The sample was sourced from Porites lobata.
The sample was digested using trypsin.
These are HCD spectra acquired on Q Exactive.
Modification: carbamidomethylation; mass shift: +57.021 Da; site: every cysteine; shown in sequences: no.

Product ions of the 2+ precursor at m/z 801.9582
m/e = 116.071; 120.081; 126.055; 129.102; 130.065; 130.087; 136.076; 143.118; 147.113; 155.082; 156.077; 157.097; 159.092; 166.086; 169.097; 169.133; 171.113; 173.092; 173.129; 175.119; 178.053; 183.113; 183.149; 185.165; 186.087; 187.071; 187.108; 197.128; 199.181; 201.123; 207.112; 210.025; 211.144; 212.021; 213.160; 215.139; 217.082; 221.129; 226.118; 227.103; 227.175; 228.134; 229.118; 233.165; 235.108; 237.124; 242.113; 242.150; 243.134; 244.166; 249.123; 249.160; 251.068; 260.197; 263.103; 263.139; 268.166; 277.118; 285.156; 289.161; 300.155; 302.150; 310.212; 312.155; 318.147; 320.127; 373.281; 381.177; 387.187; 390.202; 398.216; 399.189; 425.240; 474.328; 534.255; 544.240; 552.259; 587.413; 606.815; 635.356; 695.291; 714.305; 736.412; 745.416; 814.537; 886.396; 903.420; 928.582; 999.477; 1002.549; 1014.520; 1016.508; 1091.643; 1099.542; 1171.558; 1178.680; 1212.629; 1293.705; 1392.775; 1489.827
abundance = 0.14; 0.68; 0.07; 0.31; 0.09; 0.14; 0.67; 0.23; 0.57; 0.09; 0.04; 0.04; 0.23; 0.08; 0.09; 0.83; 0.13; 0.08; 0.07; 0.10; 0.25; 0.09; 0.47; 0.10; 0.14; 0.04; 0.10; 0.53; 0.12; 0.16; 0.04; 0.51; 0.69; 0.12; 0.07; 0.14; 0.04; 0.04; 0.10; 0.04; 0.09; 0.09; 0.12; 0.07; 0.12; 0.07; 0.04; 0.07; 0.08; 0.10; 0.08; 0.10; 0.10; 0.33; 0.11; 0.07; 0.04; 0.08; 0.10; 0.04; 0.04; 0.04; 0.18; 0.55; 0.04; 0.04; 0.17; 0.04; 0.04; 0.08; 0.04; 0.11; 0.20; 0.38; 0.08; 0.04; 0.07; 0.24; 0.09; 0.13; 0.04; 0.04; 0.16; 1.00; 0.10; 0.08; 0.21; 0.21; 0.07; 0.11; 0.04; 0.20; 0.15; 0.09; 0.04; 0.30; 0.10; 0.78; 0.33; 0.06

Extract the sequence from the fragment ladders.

The neutral mass of the precursor (m/z 801.9582, 2+) is 1601.902 Da.

Beginning at water plus a proton (19.018), read the y ions from the C-terminus:
y1 147.113: +128.095 = K
y2 260.197: +113.084 = L/I
y3 373.281: +113.084 = L/I
y4 474.328: +101.047 = T
y5 587.413: +113.085 = L/I
y7 814.537: +227.124 = a mass that would fit A + R, or L/I + N, or Q + V
y8 928.582: +114.045 = N
y9 1091.643: +163.061 = Y
y10 1178.680: +87.037 = S
y11 1293.705: +115.025 = D
y12 1392.775: +99.070 = V
y13 1489.827: +97.052 = P
What is left from the last y ion to MH+: 113.08 = L/I

b series (read from the N-terminus; start 1.007, a proton):
b2 211.144: +210.137 = a mass that would fit L/I + P
b3 310.212: +99.068 = V
b4 425.240: +115.028 = D
b(n) 903.420: +478.180 = an open gap
b(n) 1016.508: +113.088 = L/I

Across the two ladders, b 903.420 to the complement of y 814.537: 114.04 = N

Peptide match IPVDSYNNILTLLK; calc. mass 1601.903 Da. These steps cannot tell L from I.

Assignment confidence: firm
Peaks accounted for: y13(2+) at 745.416, internal-PV-CO at 169.133, y11 at 1293.705, b2 at 211.144, Imm-Y at 136.076, y1 at 147.113, internal-PVD at 312.155, internal-PV at 197.128, a2 at 183.149, y4 at 474.328, y12 at 1392.775, y2 at 260.197, y1-H2O at 129.102, y10 at 1178.680, y5 at 587.413, y8 at 928.582, b8 at 903.420, b4 at 425.240, b9 at 1016.508, b3 at 310.212, y3 at 373.281, y13-H2O(2+) at 736.412, y9 at 1091.643, internal-LT at 215.139, y1-NH3 at 130.087, internal-IL-CO at 199.181, internal-PVDS at 399.189, b11-H2O at 1212.629, y7 at 814.537, internal-NI at 228.134, internal-IL at 227.175, b8-NH3 at 886.396, b9-NH3 at 999.477, y13 at 1489.827